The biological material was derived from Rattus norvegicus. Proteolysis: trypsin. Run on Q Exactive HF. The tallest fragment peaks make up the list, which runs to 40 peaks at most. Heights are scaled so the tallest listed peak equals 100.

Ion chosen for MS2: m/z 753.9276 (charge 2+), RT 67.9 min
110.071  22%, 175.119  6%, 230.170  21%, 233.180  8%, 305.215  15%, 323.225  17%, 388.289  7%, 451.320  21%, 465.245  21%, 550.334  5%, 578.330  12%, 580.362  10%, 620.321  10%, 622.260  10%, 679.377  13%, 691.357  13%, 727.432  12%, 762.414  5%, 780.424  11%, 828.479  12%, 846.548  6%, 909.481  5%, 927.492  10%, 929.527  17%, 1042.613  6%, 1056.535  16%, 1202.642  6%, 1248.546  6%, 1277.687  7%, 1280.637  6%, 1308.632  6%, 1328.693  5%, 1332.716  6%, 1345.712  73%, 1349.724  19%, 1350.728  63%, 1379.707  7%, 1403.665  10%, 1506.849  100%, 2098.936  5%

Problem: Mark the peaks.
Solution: y1 = 451.320; y2 = 580.362; y3 = 727.432; y4 = 828.479; y5 = 929.527; y6 = 1042.613; b1 = 465.245; b2 = 578.330; b3 = 679.377; b4 = 780.424; b5 = 927.492; b6 = 1056.535; b4-H2O = 762.414; b5-H2O = 909.481; a2 = 550.334; p = 1506.849; whole tag = 305.215

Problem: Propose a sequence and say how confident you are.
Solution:
1. (tmtpro)-C(cam)ITTFEK(tmtpro) | confident

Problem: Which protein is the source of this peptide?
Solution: Cleavage stimulation factor subunit 1 (Cstf1, Q5BJQ6), residues 296 to 302.

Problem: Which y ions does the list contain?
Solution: y1, y2, y3, y4, y5 and y6.

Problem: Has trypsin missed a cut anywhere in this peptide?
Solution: No, none.